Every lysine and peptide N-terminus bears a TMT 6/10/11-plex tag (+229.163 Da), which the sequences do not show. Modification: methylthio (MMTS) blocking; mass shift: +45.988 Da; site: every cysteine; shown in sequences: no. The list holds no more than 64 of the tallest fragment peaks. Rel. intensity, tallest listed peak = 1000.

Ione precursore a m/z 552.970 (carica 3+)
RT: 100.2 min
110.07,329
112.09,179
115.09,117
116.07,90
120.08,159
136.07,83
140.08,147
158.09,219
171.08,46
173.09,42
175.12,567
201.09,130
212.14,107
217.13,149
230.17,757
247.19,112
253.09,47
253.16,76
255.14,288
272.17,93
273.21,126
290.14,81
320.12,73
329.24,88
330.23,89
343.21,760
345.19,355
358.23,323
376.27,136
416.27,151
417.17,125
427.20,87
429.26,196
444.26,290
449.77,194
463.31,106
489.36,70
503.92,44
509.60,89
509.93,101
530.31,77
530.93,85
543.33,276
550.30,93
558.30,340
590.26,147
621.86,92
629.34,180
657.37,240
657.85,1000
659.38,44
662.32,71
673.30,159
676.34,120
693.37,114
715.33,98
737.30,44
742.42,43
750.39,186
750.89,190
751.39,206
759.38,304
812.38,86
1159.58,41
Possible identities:
  QAEALRPFGDAPR | 99%
Calculated monoisotopic mass: 1655.8946 Da
Matched intensity: 56%
Backbone bonds with an ion: 10 of 12
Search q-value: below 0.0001
Interpreted peaks: 112.09: imm. R-NH3, 120.08: imm. F, 158.09: y1-NH3, 173.09: int(AE-CO), 175.12: y1, 201.09: int(AE), 230.17: tag ion, 255.14: y2-NH3, 272.17: y2, 320.12: int(FGD), 330.23: a1, 343.21: y3, 358.23: b1, 417.17: int(PFGD), 429.26: b2, 449.77: b6++, 530.31: a3, 550.30: y10++, 558.30: b3, 629.34: b4, 657.85: b10++, 662.32: y6, 693.37: b11++, 742.42: b5, 759.38: y7
Looks chimeric with: DVVNM(+15.99)LM(+15.99)YHDR (3+), giving 290.14: y2, 427.20: y3, 444.26: b2, 543.33: b3, 590.26: y4, 657.37: b4, 737.30: y5

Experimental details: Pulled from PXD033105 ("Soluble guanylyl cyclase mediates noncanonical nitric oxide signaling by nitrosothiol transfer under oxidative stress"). The study covers Mus musculus and Rattus norvegicus. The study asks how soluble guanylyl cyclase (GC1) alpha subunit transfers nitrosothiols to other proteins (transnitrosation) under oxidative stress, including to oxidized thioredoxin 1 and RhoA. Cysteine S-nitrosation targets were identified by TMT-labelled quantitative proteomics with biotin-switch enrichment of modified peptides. Enzyme used for proteolysis: trypsin. Spectra from Q Exactive HF.